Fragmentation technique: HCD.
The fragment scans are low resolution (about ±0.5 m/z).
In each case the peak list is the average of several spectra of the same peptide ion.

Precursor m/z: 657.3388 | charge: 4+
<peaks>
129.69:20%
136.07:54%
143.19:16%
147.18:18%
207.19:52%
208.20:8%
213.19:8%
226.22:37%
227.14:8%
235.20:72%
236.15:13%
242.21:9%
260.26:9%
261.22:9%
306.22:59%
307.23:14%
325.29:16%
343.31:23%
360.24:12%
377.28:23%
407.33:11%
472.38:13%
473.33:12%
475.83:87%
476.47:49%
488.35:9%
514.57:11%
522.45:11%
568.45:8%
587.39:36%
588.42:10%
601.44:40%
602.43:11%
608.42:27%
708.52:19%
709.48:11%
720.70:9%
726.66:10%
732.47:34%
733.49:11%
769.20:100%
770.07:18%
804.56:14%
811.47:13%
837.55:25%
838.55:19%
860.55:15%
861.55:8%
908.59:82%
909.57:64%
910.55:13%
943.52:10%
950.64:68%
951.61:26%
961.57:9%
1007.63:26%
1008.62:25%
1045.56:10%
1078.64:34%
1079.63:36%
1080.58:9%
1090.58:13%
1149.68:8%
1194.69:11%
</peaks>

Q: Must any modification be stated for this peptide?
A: No, none to report.

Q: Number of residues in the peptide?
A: It has 22 residues.

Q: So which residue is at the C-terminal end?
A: Lysine, symbol K.

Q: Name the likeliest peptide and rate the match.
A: KPDFLMQTEPQVFDPREPQPVK - 99%

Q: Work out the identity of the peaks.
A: 147.18 is y1, 226.22 is b2, 325.29 is y3-H2O, 343.31 is y3, 475.83 is y8^2, 488.35 is b4, 568.45 is y5, 601.44 is b5, 602.43 is b5 M+1, 720.70 is y12^2, 732.47 is b6, 733.49 is b6 M+1, 769.20 is y13^2, 860.55 is b7, 861.55 is b7 M+1, 943.52 is b8-H2O, 950.64 is y8, 951.61 is y8 M+1, 961.57 is b8, 1078.64 is b18^2, 1090.58 is b9, 1194.69 is y10-H2O